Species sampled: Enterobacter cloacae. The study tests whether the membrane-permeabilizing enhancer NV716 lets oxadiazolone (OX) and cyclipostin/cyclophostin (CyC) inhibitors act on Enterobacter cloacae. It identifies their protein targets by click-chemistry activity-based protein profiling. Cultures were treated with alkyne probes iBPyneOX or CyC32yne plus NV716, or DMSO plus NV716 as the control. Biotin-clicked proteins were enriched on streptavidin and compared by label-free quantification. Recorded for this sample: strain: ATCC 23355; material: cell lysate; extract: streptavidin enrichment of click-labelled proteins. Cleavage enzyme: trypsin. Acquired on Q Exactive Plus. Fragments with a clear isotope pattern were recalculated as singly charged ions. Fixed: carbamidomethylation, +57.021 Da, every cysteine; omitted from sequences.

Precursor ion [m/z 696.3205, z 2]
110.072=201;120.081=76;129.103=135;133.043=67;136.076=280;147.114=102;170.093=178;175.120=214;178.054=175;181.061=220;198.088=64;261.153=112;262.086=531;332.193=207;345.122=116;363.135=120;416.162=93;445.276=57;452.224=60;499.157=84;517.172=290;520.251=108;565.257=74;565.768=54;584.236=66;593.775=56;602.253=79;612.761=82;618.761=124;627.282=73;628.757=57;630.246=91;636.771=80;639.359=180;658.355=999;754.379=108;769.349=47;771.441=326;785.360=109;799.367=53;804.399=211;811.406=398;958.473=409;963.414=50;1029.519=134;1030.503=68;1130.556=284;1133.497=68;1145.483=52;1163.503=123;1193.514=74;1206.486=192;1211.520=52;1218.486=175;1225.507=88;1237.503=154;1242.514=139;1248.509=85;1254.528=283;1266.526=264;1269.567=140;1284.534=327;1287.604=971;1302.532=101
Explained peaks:
147.114,y(1)+
261.153,y(2)+
332.193,y(3)+
445.276,y(4)+
639.359,y(6)+
754.379,y(7)+
811.406,y(8)+
958.473,y(9)+
1029.519,y(10)+
1130.556,y(11)+
262.086,b(2)+
363.135,b(3)+
129.103,y(1)-H2O+
198.088,b(2)-CH4SO+
345.122,b(3)-H2O+
416.162,b(4)-H2O+
110.072,Imm-H
120.081,Imm-F
Suggested sequence: NM(ox)TAFGN(deam)GHIANK
ID confidence: 99%
Other candidates: none found
Modified residues: oxidation on M2 and deamidation on N7 | Monoisotopic mass: 1390.6299 Da | Precursor error: -2.5 ppm | Bonds covered: 10 of 12 | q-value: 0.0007 | Source protein: Porin OmpC (ompC, A0A7H8UHN8) | Residues: 255-267 | Protein's organism: Enterobacter cloacae | Precursor neutral mass: 1390.626 Da | Stretches of unproven order: N1-M2, G8-H9